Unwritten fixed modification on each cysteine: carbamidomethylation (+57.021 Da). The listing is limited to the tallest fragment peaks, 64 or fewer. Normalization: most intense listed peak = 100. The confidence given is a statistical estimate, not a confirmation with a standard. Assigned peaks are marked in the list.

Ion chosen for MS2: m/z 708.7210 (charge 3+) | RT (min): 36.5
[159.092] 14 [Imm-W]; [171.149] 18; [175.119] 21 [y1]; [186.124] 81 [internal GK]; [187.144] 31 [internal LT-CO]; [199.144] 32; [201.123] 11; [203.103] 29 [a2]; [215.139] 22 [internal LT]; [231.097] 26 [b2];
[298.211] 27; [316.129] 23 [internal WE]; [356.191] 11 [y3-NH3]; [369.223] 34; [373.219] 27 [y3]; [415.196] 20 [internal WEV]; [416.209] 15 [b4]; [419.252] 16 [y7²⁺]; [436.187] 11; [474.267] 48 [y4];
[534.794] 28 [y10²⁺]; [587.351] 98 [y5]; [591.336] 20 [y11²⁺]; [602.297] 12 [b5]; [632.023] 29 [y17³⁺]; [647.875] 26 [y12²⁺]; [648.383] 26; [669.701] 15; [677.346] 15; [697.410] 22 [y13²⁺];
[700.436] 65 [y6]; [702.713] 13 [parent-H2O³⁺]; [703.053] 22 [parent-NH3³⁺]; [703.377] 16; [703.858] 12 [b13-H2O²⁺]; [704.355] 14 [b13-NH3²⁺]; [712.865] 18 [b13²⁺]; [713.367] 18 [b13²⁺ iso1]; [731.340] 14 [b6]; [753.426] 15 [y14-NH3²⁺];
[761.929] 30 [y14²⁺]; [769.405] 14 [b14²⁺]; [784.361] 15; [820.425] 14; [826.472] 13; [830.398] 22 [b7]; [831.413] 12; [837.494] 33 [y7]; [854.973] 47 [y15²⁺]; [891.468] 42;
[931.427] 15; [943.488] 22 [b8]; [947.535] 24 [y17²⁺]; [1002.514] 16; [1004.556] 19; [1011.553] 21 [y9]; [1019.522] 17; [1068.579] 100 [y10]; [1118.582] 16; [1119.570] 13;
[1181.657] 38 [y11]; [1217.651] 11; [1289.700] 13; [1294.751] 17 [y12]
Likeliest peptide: TEGKWEVLIGSSHILTPTR [99%]
Precursor error: +1.7 ppm
Protein: Syntaxin-binding protein 2 (STXBP2, Q15833)
Organism: Homo sapiens
Observed mass: 2123.141 Da
Residues the ladder does not order: T1-E2, G3-K4, P17-T18

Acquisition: The sample derives from Homo sapiens. The data were collected using HCD fragmentation.